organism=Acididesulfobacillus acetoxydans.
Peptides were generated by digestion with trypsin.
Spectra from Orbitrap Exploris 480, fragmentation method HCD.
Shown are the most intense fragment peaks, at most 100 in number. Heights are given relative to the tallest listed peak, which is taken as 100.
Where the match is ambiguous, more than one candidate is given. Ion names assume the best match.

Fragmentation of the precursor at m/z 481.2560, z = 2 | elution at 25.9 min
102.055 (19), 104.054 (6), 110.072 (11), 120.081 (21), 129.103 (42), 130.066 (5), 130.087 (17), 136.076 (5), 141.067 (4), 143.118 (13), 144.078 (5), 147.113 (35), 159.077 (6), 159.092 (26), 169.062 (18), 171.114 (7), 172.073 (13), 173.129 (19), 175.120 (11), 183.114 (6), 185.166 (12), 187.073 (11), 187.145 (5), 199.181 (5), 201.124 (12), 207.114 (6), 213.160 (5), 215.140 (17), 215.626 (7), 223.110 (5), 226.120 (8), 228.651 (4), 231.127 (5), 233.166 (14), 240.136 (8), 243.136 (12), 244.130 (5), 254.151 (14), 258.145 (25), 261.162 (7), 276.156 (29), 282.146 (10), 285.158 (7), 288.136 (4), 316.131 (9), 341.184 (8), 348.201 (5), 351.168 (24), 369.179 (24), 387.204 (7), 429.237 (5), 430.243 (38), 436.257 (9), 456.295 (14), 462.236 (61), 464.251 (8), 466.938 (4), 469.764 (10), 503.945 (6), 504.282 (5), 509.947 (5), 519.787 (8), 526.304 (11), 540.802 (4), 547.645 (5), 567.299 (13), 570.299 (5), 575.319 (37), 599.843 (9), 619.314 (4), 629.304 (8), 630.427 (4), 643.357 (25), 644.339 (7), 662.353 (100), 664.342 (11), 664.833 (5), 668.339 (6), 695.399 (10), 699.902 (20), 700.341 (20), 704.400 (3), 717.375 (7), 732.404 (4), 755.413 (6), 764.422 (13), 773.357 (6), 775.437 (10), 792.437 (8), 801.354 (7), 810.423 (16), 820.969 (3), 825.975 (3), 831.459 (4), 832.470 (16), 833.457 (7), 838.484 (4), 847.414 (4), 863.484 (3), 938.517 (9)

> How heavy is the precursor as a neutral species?
Using (m/z − 1.00728) × 2, the mass is 960.497 Da.

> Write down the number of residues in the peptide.
Its length is 8 residues.

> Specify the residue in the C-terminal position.
Lysine [K].

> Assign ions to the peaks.
- y1, 147.113
- y2, 276.156
- y3, 462.236
- y4, 575.319
- y5, 662.353
- y6, 775.437
- b2, 187.073
- y1-18, 129.103
- y1-17, 130.087
- y2-18, 258.145
- y5-18, 644.339
- b2-18, 169.062
- b3-18, 282.146
- b4-18, 369.179
- b6-18, 668.339
- a1, 102.055
- a2, 159.077
- internal SLW, 387.204
- Imm-W, 159.092

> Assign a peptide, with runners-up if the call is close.
1) EGLSLWEK (near certain)
Probable second peptide in the scan: NGLLELSFLKDKHPSAR/4 at m/z 482.02, with b2 172.073, y1 175.120, b3 285.158, y4 430.243, y5 567.299, y6 695.399, y7 810.423, y8 938.517